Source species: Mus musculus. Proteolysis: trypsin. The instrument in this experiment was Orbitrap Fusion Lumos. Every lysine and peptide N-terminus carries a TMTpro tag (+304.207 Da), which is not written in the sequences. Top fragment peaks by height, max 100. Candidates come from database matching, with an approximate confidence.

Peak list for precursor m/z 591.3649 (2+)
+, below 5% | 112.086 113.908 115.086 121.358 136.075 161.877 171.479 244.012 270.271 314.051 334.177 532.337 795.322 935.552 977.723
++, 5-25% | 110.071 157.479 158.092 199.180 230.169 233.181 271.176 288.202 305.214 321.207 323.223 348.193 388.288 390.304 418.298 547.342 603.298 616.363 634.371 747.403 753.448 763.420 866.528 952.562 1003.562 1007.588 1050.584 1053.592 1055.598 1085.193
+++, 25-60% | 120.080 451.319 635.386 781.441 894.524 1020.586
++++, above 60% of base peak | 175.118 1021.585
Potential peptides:
1. LESFLLR, 98%
Modifications: only the fixed ones
Chemical formula: C49[13C]7H93N11[15N]2O14
Calculated monoisotopic mass: 1180.7140 Da
Bonds covered: 6 of 6
Protein match: Ral guanine nucleotide dissociation stimulator-like 2 (Rgl2, Q61193)
Protein positions: 185-191
Organism: Mus musculus
Order taken from the database: none
Assigned peaks: 112.086: immonium R-NH3, 120.080: immonium F, 158.092: y1-NH3, 175.118: y1, 271.176: y2-NH3, 288.202: y2, 305.214: whole tag, 348.193: internal SFL, 390.304: a1, 418.298: b1, 547.342: b2, 616.363: b3-H2O, 634.371: b3, 635.386: y5, 747.403: y6-NH3, 753.448: a4, 781.441: b4, 866.528: a5, 894.524: b5